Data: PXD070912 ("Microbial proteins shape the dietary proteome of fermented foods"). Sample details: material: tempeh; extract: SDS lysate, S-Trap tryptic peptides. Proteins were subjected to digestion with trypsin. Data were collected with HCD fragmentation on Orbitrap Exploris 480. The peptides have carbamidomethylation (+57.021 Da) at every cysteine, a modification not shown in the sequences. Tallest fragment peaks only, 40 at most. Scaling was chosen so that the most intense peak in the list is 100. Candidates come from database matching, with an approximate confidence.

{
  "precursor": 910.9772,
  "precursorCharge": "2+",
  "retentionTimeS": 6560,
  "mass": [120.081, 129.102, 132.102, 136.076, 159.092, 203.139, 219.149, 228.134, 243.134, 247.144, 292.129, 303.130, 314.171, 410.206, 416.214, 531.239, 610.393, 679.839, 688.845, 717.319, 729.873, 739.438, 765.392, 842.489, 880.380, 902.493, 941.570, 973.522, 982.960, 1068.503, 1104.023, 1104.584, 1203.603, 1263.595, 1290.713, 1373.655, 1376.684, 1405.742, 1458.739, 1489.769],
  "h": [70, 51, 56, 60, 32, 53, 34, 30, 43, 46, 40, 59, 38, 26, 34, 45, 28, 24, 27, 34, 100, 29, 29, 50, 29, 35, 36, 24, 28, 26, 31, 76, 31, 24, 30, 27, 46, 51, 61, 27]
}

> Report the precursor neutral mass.
Result 1819.940 Da; calc: (m/z − 1.00728) × 2.

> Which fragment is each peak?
{"132.102": "y1", "203.139": "y2", "941.570": "y9", "1290.713": "y11", "1405.742": "y12", "303.130": "b3", "416.214": "b4", "531.239": "b5", "717.319": "b6", "880.380": "b7", "1263.595": "b11", "1376.684": "b12", "688.845": "b12^2", "1489.769": "b13", "314.171": "y3-H2O", "679.839": "b12-H2O^2", "228.134": "internal NL", "243.134": "internal LE", "136.076": "imm Y", "159.092": "imm W"}

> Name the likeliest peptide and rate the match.
STNLDWYKGPTLLEAL
How sure: 0.99

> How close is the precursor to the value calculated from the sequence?
The theoretical value, m/z 910.9751, yields a relative error of +2.3 ppm.

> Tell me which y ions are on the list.
y1, y2, y9, y11 and y12.

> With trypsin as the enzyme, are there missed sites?
Yes, 1: after K8.